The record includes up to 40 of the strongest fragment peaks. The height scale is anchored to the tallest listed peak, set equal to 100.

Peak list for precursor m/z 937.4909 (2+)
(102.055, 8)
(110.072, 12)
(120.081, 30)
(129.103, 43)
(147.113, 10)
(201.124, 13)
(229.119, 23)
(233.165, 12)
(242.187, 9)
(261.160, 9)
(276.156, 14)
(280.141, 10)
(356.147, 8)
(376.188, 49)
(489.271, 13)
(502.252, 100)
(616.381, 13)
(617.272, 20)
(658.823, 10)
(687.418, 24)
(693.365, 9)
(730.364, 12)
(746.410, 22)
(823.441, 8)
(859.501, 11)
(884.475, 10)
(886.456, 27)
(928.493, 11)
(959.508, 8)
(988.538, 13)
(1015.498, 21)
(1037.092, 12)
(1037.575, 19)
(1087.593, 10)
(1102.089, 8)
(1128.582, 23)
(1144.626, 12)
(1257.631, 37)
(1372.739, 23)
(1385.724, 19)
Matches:
* DIFLKELEGVIDPEEK (probable)
Mass error: -2.6 ppm; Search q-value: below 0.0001; Organism: Methanococcus maripaludis; Precursor neutral mass: 1872.967 Da; Order taken from the database: D1-I2, G9-V10, I11-D12, P13-E14
Fragment annotation: y1 147.113 | y2 276.156 | y4 502.252 | y6 730.364 | y8 886.456 | y9 1015.498 | y10 1128.582 | y11 1257.631 | y12 1385.724 | y12^2 693.365 | y14^2 823.441 | b2 229.119 | b3 376.188 | b4 489.271 | b6 746.410 | b7 859.501 | b8 988.538 | b10 1144.626 | b12 1372.739 | y1-H2O 129.103 | a2 201.124 | p-H2O^2 928.493 | int IF-CO 233.165 | int LK 242.187 | int IF 261.160 | int PEE 356.147 | imm E 102.055 | imm F 120.081

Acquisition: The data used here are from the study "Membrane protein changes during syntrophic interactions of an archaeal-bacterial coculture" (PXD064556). Species in the dataset: Nitratidesulfovibrio vulgaris str. Hildenborough and Methanococcus maripaludis S2. Proteins were subjected to digestion with trypsin. For these measurements the instrument was Orbitrap Exploris 480 and fragmentation was done by HCD.